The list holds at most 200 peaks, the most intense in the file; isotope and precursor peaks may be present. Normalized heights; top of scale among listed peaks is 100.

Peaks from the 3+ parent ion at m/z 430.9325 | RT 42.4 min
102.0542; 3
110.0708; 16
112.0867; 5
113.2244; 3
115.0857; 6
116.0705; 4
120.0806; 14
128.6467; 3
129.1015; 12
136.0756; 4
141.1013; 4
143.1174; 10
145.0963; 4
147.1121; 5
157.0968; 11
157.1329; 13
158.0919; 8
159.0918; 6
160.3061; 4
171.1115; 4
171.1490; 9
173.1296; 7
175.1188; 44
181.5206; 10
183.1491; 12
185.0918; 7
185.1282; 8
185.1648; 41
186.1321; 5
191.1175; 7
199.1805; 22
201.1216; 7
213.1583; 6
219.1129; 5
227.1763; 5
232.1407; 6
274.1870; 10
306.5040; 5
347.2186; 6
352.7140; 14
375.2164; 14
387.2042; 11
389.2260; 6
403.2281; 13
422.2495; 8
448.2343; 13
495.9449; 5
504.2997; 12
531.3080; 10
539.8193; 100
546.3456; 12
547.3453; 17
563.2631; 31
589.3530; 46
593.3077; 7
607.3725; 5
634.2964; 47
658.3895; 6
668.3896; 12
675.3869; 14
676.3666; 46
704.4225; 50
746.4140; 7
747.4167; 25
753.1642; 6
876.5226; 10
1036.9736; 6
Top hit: LVAFRPPVHVR
Probability: 99%
Modified residues: none
Calculated monoisotopic mass: 1289.7721 Da
Precursor mass error: +2.8 ppm
Share of listed intensity explained: 47%
Cleavages seen: 7 of 10
Measured neutral mass: 1289.776 Da
Ions assigned: Imm-H 110.0708 | Imm-R-NH3 112.0867 | Imm-F 120.0806 | internal VA-CO 143.1174 | y1-NH3 158.0919 | internal VA 171.1115 | y1 175.1188 | a2 185.1648 | internal AF-CO 191.1175 | b2 213.1583 | internal AF 219.1129 | y2 274.1870 | y6++ 352.7140 | internal AFR 375.2164 | y7-NH3++ 422.2495 | y8++ 504.2997 | y9-NH3++ 531.3080 | y9++ 539.8193 | y10++ 589.3530 | y5 607.3725 | y6 704.4225

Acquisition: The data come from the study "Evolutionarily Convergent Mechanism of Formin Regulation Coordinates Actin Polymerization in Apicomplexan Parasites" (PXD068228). The sample was obtained from Toxoplasma gondii ME49. Conditions of this sample: strain: ME49; extract: in-gel tryptic digest. Digest: trypsin. The experiment used Orbitrap Eclipse as its mass spectrometer.